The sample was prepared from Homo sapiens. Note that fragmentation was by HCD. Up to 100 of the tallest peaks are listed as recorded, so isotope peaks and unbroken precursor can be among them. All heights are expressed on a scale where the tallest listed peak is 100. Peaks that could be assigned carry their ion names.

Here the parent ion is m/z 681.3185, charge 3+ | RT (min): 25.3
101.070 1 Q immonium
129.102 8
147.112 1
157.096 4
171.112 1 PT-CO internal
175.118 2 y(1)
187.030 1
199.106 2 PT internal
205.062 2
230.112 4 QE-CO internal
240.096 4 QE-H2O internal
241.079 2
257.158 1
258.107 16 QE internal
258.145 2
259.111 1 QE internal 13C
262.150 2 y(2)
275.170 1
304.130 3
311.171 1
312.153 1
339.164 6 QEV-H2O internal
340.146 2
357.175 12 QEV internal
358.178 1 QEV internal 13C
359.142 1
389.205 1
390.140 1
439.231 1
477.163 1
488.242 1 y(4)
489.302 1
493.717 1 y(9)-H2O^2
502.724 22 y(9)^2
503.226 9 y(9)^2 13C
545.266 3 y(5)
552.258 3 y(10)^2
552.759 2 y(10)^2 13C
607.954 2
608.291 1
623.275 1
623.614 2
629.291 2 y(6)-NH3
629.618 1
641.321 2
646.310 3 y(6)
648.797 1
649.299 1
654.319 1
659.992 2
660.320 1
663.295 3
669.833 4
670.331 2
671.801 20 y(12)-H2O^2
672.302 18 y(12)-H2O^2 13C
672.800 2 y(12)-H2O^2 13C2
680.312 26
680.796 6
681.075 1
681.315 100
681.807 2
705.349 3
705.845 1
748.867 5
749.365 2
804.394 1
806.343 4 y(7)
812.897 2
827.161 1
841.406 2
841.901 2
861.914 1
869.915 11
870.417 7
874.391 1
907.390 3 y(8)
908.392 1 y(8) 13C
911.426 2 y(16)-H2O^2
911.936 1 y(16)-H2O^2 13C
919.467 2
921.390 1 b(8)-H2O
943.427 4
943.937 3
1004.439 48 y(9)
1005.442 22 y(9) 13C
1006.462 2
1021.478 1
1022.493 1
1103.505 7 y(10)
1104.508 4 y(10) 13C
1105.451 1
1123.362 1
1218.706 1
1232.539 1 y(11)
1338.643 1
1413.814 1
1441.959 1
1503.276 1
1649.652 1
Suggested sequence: SDPEPRQEVPTC(+57.02)TGPESR
ID confidence: fairly high, 90%
Other contenders: GVM(+15.99)GGQSAGPQHTEAETIQK [very low, 5%]
The evidence is split between these peptides.
Modifications: carbamidomethylation on C12
Matched intensity: 48%
Bonds covered: 10 of 17
Taxon: Homo sapiens
Neutral mass: 2040.934 Da